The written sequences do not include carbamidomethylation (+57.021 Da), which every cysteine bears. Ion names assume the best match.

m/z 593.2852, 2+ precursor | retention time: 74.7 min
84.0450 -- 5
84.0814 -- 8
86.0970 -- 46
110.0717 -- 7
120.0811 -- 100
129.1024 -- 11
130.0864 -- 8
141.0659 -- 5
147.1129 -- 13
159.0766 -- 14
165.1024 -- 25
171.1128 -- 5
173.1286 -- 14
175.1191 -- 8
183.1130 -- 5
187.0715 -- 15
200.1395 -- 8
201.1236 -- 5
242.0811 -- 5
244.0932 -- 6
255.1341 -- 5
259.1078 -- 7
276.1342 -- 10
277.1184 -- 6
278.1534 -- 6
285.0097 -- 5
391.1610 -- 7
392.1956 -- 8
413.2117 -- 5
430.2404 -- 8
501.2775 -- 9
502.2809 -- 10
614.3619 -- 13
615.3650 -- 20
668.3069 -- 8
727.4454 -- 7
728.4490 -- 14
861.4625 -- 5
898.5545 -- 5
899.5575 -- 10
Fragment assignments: 84.0450 [immonium E-18]; 84.0814 [immonium K-17]; 86.0970 [immonium L/I]; 120.0811 [immonium F]; 129.1024 [y1-18]; 130.0864 [y1-17]; 147.1129 [y1]; 244.0932 [EN internal]; 259.1078 [b2-17]; 276.1342 [b2]; 277.1184 [FE internal]; 278.1534 [y2]; 391.1610 [FEN internal]; 392.1956 [y3]; 668.3069 [y5]
ID: FQELFENMK
Confidence: 99%
Also possible: n/a
Modifications: none; Chemical formula: C54H80N12O16S; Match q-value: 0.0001; From protein: DUF4176 domain-containing protein (esaC_2, A0A0D6GRX1); Protein positions: 75-83; Organism: Staphylococcus aureus; Neutral mass: 1184.556 Da

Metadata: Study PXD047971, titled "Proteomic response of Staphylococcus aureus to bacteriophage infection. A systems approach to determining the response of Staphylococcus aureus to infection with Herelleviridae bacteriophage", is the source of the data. The sample is from Staphylococcus aureus. Conditions of this sample: strain: SA191REV (sequence type 239); material: cells; medium: LB. For digestion, trypsin was used. Spectra from Q Exactive HF.